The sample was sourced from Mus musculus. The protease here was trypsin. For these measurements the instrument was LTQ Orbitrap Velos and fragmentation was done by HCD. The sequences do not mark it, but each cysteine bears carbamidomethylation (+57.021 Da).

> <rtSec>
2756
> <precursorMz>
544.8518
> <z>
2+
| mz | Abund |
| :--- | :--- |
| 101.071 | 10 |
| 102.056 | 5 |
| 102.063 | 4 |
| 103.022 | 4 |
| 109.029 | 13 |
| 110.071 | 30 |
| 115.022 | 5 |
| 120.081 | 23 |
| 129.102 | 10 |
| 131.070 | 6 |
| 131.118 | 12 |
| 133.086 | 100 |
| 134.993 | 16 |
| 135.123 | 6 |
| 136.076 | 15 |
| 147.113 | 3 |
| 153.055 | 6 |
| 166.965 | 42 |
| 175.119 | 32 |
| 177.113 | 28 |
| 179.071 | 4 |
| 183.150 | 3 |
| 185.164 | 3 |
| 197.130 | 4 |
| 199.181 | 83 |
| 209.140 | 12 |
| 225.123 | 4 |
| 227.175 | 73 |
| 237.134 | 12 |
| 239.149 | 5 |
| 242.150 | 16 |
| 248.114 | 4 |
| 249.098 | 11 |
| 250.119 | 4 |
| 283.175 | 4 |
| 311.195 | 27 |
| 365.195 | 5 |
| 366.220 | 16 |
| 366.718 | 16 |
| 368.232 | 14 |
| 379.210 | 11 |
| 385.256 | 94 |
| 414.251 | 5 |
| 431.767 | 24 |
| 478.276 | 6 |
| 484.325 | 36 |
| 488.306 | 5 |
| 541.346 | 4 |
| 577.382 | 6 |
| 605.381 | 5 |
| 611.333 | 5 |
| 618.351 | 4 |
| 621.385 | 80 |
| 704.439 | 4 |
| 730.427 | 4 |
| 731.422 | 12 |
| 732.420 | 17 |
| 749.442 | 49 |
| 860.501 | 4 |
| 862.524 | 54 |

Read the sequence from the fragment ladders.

The precursor at m/z 544.8518 with charge 2+ has a neutral mass of 1087.689 Da.

In the y series, reading runs from the C-terminus and begins at water plus a proton (19.018):
y1 175.119: +156.101 = R
y3 385.256: +210.137 = a mass that would fit L/I + P
y4 484.325: +99.069 = V
y5 621.385: +137.060 = H
y6 749.442: +128.057 = Q
y7 862.524: +113.082 = L/I
Step from the last y ion to MH+: 226.17 = a gap consistent with L/I + L/I

b ladder, starting at 1.007 for a proton, read from the N-terminus:
b2 227.175: +226.168 = a gap consistent with L/I + L/I
b ion 605.381: +378.206 = unidentified residues
b ion 704.439: +99.058 = V
From the final b ion to the full peptide (MH+, water subtracted): 366.25 = unidentified residues

The steps fix {226.168}LQHV{210.137}R, where a mass stands for residues that they leave open. Read L as L or I.

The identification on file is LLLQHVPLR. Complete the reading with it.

Gap 226.168 -> LL (226.168)
Gap 210.137 -> PL (210.137)
Peptide mass: 1087.687 Da (calculated).

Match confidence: 99%
Explained peaks: imm Q at 101.071 | imm H at 110.071 | y_1 at 175.119 | internal VP at 197.130 | a_2 at 199.181 | internal HV-CO at 209.140 | b_2 at 227.175 | internal HV at 237.134 | internal LQ at 242.150 | y_5++ at 311.195 | internal QHV at 365.195 | y_3-NH3 at 368.232 | internal LQH at 379.210 | y_3 at 385.256 | y_7++ at 431.767 | internal LQHV at 478.276 | y_4 at 484.325 | y_8++ at 488.306 | a_5 at 577.382 | b_5 at 605.381 | y_5 at 621.385 | b_6 at 704.439 | y_6-NH3 at 732.420 | y_6 at 749.442 | y_7 at 862.524